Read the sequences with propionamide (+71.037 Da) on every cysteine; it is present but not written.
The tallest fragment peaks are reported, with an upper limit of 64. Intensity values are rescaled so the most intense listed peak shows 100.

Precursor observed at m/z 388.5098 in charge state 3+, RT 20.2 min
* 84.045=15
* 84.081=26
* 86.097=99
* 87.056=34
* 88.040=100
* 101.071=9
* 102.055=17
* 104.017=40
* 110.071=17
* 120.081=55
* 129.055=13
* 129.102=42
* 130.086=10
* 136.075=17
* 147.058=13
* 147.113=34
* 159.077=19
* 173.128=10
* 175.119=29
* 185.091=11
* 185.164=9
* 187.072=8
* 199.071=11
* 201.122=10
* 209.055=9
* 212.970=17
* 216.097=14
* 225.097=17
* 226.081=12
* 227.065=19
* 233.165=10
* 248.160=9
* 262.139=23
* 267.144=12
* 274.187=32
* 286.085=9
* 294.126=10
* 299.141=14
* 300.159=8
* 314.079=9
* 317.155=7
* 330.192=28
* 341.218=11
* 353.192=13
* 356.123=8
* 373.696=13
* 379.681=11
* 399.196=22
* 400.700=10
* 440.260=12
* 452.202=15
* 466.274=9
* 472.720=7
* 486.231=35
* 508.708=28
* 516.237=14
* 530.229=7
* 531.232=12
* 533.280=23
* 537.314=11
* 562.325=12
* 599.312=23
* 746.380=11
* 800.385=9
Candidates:
1. NECFLSHKD, 0.99
Mods: only the fixed ones | Elemental formula: C49H74N14O17S | Mass error: -0.1 ppm | Share of listed intensity explained: 49% | Bonds covered: 5 of 8 | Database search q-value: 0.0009 | Protein match: Albumin (ALB, P02769) | Neutral mass: 1162.508 Da | Termini: one end was not made by the enzyme | Residues the ladder does not order: N1-C3, K8-D9
Assignments: 84.045 = immonium E-H2O, 84.081 = immonium K-NH3, 86.097 = immonium L/I, 87.056 = a1, 88.040 = immonium D, 102.055 = immonium E, 110.071 = immonium H, 120.081 = immonium F, 216.097 = a2, 226.081 = b2-H2O, 227.065 = b2-NH3, 262.139 = y2, 300.159 = y5²⁺, 353.192 = internal SHK, 373.696 = y6²⁺, 399.196 = y3, 452.202 = y7-NH3²⁺, 466.274 = internal LSHK, 486.231 = y4, 516.237 = y8-H2O²⁺, 599.312 = y5, 746.380 = y6

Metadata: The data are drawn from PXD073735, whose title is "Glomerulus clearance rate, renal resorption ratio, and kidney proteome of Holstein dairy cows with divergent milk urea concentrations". This sample is of Bos taurus origin. Sample details: strain: German Holstein; material: kidney cortex and medulla; medium: total mixed ration, 15% crude protein. Enzyme: trypsin. Recorded on Q Exactive HF.